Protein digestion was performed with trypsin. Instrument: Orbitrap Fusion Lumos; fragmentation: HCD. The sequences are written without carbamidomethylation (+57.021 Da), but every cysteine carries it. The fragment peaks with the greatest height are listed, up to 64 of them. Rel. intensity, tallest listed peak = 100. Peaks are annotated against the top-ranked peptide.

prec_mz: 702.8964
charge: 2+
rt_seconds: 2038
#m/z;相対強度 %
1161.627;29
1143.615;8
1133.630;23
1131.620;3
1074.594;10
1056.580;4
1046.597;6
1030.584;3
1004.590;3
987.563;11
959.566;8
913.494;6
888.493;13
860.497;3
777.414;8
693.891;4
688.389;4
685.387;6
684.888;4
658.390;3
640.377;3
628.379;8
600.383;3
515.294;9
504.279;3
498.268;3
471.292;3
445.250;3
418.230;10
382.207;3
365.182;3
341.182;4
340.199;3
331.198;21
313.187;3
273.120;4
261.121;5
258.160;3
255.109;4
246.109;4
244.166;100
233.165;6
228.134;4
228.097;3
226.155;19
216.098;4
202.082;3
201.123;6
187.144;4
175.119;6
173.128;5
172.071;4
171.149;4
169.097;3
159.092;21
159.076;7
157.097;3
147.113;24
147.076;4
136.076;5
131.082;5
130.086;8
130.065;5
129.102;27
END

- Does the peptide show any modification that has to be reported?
  No modification to report.

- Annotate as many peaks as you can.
  147.113: y1
244.166: y2
331.198: y3
418.230: y4
777.414: y7
1046.597: y9
159.076: b2
246.109: b3
515.294: b5
628.379: b6
888.493: b8
987.563: b9
1074.594: b10
1161.627: b11
129.102: y1-18
130.086: y1-17
226.155: y2-18
313.187: y3-18
228.097: b3-18
341.182: b4-18
498.268: b5-17
1056.580: b10-18
1143.615: b11-18
131.082: a2
600.383: a6
860.497: a8
959.566: a9
1133.630: a11
693.891: parent-18^2
173.128: SI-28 internal
201.123: SI internal
136.076: immonium Y

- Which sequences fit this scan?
  - SASIRIPYVSSPK, probability 0.99

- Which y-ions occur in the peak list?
  y1, y2, y3, y4, y7 and y9.

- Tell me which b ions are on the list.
  b2, b3, b5, b6, b8, b9, b10 and b11.

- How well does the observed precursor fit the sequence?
  m/z calculated: 702.8959. Resulting error: +0.7 ppm.